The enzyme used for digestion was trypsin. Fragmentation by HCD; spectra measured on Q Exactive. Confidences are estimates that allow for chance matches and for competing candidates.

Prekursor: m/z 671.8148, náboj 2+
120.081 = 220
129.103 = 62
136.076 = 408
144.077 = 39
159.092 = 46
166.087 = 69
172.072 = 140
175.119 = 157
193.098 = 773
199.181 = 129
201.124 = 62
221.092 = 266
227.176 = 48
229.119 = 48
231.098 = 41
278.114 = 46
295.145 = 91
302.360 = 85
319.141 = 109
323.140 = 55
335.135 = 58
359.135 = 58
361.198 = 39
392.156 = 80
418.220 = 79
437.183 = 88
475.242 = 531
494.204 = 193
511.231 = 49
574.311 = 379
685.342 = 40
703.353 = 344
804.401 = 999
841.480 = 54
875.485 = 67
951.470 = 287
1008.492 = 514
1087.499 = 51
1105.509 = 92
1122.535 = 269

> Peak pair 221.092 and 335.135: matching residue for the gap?
The gap equals 114.043 and corresponds to asparagine (N), which has a residue mass of 114.043.

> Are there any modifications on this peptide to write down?
No, nothing to report.

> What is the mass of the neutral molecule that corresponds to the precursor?
Evaluating 2 × (m/z − 1.00728) gives 1341.615 Da.

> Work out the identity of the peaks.
175.119 = y1 +R, 361.198 = y2 +W, 703.353 = y6, 804.401 = y7 +T, 951.470 = y8 +F, 1008.492 = y9 +G, 1122.535 = y10 +N, 221.092 = b2 +GY, 335.135 = b3 +N, 392.156 = b4 +G, 685.342 = y6-H2O, 1105.509 = y10-NH3, 193.098 = a2, 144.077 = int(NG-CO), 172.072 = int(NG), 278.114 = int(YN), 319.141 = int(NGF), 120.081 = imm F, 136.076 = imm Y, 159.092 = imm W

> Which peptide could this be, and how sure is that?
GYNGFTDVGAWR [high]

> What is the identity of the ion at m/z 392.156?
m/z 392.156 = b4; the first 4 residues (GYNG), charge 1+.